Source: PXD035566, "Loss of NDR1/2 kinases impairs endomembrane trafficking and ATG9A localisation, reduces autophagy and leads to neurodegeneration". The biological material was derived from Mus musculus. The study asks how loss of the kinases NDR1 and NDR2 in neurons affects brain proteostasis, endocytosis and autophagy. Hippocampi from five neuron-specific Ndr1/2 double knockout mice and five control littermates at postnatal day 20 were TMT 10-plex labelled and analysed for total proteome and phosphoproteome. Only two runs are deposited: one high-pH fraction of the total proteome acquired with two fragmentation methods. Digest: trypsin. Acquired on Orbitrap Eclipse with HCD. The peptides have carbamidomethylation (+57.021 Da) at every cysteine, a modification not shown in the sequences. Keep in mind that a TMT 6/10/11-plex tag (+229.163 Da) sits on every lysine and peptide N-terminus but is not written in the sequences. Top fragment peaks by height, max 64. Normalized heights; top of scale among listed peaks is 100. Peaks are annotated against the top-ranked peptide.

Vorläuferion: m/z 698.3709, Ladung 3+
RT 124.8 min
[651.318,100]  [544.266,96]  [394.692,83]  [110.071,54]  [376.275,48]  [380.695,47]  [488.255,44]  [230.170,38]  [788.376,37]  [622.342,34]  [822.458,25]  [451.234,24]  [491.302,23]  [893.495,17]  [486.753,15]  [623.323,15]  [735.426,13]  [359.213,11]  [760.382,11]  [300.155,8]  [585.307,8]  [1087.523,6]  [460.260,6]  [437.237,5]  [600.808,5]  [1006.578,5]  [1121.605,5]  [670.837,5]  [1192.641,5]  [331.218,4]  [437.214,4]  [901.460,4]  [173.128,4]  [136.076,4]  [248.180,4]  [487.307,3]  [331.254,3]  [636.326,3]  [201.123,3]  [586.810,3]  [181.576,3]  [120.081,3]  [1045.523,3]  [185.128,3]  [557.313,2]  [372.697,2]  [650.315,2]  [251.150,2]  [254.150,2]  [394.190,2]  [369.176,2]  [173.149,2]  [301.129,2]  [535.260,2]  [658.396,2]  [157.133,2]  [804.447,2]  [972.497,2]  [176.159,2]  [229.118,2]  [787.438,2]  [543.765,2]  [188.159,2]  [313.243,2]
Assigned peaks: 376.275 is y1 +K, 491.302 is y2 +D, 622.342 is y3 +M, 735.426 is y4 +L, 822.458 is y5 +S, 893.495 is y6 +A, 1006.578 is y7 +L, 1121.605 is y8 +D, 1192.641 is y9 +A, 359.213 is b1 +E, 488.255 is b2 +E, 651.318 is b3 +Y, 788.376 is b4 +H, 394.692 is b4++, 901.460 is b5 +L, 451.234 is b5++, 972.497 is b6 +A, 486.753 is b6++, 1087.523 is b7 +D, 544.266 is b7++, 600.808 is b8++ +L, 636.326 is b9++ +A, 804.447 is y5-H2O, 535.260 is b7-H2O++, 670.837 is b10-H2O++, 331.218 is a1, 460.260 is a2, 623.323 is a3, 760.382 is a4, 157.133 is internal LA-CO, 173.128 is internal SL-CO, 185.128 is internal LA, 201.123 is internal SL, 229.118 is internal DL, 251.150 is internal HL, 300.155 is internal LAD, 301.129 is internal YH, 437.214 is internal HLAD, 110.071 is immonium H, 136.076 is immonium Y, 230.170 is whole tag
Matches:
#1 EEYHLADLASLMDK	0.99
Modified residues: only the fixed ones
Calculated mass: 2092.0916 Da
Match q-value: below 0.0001
From protein: Small ribosomal subunit protein mS27 (Mrps27, Q8BK72)
Protein's organism: Mus musculus
Neutral mass: 2092.091 Da
Order taken from the database: none